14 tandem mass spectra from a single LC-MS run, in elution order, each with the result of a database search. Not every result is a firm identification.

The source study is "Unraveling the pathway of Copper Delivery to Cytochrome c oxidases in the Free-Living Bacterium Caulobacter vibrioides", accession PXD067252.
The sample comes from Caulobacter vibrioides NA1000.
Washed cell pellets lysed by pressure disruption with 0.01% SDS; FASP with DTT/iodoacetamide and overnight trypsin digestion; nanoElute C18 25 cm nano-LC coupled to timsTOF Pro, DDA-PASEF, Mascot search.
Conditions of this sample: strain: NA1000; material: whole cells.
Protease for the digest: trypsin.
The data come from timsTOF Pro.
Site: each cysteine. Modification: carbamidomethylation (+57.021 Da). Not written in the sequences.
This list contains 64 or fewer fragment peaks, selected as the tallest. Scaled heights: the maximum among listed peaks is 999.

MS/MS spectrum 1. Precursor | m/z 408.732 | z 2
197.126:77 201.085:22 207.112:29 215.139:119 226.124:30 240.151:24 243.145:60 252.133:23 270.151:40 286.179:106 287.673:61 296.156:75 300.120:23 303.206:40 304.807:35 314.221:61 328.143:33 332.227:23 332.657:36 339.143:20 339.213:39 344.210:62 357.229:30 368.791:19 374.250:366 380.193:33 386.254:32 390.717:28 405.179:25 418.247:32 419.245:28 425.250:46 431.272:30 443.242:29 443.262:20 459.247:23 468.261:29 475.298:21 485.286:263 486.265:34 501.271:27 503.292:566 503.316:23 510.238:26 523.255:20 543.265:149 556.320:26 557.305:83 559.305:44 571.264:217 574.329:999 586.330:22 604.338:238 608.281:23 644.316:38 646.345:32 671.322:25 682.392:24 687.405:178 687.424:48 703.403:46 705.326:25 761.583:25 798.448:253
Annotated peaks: y3 +AKR at 374.250 | y4 +E at 503.292 | y5 +A at 574.329 | y6^2+ +L at 344.210 | y4-H2O at 485.286 | y4-NH3 at 486.265 | y4-H2O^2+ at 243.145 | y5-H2O at 556.320 | y5-NH3 at 557.305 | b3-H2O at 296.156 | a2 at 215.139 | a3 at 286.179 | AE internal at 201.085
Candidates:
1. ELAEAKR 0.90

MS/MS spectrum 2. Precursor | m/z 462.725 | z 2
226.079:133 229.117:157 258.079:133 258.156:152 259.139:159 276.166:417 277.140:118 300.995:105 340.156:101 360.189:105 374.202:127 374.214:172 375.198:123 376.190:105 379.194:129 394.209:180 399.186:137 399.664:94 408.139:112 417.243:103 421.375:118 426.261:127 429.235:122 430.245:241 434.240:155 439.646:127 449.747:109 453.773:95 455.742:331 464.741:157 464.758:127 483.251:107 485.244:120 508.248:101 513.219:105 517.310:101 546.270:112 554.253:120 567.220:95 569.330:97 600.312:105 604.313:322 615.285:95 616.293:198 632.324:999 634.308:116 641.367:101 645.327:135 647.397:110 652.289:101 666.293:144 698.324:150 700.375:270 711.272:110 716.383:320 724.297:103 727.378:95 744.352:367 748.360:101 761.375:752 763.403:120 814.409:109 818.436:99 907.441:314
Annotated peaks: no assignments
Candidates: unidentified

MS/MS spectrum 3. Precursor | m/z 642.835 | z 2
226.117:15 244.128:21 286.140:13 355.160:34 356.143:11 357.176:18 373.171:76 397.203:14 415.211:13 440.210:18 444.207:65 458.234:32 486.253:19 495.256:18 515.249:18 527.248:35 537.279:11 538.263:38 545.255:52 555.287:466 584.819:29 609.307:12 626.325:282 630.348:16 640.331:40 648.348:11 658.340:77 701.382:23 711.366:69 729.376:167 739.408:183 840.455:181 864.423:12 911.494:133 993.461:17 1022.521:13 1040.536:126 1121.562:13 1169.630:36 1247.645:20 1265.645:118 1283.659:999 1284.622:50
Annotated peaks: no assignments
Candidates: none found
Seems to contain ions of: DKEATLAPPGER/2 at m/z 642.33, with b2 at 244.128 | b3 at 373.171 | b4 at 444.207 | y4 at 458.234 | b5 at 545.255 | y5 at 555.287 | y6 at 626.325 | b6 at 658.340 | b7 at 729.376 | y7 at 739.408 | y8 at 840.455 | y9 at 911.494 | y10 at 1040.536

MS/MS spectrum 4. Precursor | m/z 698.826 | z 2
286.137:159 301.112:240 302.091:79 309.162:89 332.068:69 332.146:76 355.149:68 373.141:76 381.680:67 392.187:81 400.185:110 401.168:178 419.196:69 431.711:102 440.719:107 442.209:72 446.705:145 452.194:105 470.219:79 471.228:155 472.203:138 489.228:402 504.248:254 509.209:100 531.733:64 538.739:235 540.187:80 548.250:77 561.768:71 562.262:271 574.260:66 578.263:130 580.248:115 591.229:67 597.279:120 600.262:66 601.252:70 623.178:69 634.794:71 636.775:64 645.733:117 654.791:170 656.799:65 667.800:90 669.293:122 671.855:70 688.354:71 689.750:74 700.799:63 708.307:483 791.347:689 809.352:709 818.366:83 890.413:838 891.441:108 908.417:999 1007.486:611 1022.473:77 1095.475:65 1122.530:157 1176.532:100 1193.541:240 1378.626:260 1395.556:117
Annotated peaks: no assignments
Candidates: no confident match

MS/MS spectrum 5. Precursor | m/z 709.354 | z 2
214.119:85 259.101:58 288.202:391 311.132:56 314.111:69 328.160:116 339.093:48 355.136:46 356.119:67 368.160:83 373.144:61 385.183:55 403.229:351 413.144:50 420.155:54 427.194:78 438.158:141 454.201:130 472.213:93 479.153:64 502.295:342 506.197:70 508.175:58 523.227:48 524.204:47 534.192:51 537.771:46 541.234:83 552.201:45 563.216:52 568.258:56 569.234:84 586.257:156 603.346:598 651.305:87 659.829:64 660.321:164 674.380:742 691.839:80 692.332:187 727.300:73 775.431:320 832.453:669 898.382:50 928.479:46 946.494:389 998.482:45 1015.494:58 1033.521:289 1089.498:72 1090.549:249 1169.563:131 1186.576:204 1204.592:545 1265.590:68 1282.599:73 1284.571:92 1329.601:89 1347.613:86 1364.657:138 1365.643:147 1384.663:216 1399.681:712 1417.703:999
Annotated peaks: no assignments
Candidates: unidentified

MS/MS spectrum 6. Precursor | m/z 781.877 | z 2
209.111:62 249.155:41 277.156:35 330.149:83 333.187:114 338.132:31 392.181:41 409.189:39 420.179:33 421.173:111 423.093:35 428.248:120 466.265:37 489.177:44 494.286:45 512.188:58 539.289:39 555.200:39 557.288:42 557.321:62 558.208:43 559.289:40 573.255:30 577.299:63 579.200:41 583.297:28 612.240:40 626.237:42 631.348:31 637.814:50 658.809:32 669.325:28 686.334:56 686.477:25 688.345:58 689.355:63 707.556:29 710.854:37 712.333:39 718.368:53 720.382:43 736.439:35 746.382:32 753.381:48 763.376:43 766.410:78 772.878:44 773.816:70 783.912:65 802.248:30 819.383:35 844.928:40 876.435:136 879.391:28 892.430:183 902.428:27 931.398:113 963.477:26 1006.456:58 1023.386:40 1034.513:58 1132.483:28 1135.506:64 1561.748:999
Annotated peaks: no assignments
Candidates: no confident match
Seems to contain ions of: ADKLEEMNGQISAR/2 at m/z 781.38, with y3 at 333.187 | b4 at 428.248 | y6 at 631.348 | b6 at 686.334 | y8 at 876.435

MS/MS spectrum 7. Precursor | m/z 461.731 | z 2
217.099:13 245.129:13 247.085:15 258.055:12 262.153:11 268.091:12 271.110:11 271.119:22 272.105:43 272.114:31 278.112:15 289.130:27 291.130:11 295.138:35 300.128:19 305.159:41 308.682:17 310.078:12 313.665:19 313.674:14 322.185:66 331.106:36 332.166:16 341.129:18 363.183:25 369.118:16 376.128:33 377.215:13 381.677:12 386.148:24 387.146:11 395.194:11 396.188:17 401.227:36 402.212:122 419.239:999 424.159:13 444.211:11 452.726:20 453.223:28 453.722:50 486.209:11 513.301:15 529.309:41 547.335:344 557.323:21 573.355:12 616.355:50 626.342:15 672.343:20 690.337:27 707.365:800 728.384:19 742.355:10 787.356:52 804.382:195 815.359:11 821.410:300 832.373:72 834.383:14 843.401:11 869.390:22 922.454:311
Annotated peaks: no assignments
Candidates: no reliable match

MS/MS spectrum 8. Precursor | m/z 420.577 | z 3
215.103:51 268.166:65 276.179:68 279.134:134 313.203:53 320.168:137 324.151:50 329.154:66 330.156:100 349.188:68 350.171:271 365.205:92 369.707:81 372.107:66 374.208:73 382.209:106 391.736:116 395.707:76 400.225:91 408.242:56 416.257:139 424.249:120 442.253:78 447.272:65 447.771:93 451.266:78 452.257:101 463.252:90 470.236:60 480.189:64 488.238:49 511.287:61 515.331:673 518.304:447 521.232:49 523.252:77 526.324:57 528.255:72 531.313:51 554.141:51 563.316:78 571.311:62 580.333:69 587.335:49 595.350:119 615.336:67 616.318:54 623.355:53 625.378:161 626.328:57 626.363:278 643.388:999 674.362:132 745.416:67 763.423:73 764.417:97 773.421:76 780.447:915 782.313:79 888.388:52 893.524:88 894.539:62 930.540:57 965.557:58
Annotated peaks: no assignments
Candidates: unknown

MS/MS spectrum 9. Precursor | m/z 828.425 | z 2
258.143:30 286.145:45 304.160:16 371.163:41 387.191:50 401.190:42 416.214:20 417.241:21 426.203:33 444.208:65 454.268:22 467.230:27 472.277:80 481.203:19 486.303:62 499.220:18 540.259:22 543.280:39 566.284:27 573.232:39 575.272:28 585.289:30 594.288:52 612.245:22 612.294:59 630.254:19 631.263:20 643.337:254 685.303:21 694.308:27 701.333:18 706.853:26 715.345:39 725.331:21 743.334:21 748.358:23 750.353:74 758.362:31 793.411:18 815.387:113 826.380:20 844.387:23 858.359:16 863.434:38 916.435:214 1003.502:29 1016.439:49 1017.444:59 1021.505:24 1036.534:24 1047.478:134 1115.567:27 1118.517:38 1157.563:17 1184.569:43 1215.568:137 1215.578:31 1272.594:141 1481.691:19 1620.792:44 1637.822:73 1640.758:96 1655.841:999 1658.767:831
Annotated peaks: no assignments
Candidates: unknown

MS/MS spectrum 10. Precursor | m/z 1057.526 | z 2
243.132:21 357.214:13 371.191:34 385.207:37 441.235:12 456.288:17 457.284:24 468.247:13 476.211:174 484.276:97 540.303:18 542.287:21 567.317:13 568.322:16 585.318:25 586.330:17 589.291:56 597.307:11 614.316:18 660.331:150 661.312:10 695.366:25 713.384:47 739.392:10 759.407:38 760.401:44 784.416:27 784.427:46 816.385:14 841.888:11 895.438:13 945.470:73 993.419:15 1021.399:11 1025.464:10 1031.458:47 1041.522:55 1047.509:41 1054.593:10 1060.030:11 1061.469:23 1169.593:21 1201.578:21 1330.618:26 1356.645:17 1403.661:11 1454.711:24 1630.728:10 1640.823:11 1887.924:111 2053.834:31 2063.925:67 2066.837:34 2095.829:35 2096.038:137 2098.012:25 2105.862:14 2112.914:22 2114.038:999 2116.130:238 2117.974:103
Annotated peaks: no assignments
Candidates: none found
Seems to contain ions of: LEAAVTQAEQQGEVALNDAR/2 at m/z 1057.03, with b2 at 243.132 | b4 at 385.207 | b5 at 484.276 | b7 at 713.384 | b8 at 784.416 | b10 at 1041.522 | b14 at 1454.711

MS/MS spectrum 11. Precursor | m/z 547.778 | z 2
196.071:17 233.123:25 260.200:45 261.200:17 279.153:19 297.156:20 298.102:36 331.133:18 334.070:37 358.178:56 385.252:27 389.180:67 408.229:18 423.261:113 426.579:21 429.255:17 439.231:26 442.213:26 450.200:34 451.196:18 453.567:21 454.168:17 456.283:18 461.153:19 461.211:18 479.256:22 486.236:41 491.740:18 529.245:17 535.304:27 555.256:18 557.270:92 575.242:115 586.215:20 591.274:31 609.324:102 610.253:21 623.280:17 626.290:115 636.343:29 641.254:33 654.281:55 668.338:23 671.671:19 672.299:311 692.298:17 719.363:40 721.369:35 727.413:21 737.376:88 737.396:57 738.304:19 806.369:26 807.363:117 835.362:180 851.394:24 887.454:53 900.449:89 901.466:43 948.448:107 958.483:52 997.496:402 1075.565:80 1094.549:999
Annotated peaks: no assignments
Candidates: none found

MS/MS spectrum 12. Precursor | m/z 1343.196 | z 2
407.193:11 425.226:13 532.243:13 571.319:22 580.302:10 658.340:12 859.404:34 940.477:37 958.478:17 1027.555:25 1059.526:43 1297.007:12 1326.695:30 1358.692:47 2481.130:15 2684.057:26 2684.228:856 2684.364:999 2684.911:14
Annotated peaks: no assignments
Candidates: none found

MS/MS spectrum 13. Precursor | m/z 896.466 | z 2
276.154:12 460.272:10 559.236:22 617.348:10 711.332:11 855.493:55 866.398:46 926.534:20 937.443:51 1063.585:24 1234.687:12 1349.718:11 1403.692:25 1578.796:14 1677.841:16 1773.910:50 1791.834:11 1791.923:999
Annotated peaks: no assignments
Candidates: none found

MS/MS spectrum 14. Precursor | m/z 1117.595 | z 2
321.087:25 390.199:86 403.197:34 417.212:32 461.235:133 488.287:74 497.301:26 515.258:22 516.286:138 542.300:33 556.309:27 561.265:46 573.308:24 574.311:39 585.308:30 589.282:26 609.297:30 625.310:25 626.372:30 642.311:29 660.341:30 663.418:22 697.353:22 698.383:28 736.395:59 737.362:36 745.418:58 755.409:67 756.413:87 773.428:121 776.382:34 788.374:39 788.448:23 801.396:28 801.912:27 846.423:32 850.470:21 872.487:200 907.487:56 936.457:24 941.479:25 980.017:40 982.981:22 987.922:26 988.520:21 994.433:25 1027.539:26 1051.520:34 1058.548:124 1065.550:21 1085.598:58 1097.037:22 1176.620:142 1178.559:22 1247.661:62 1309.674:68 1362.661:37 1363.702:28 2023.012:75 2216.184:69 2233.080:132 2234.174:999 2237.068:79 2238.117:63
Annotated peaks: no assignments
Candidates: unidentified
Seems to contain ions of: VIM[+15.9949]GVGSIVDAPTAGIYIANGAK/2 at m/z 1117.09, with b5 at 516.286 | b6 at 573.308 | b7 at 660.341 | y7 at 736.395 | b8 at 773.428 | b9 at 872.487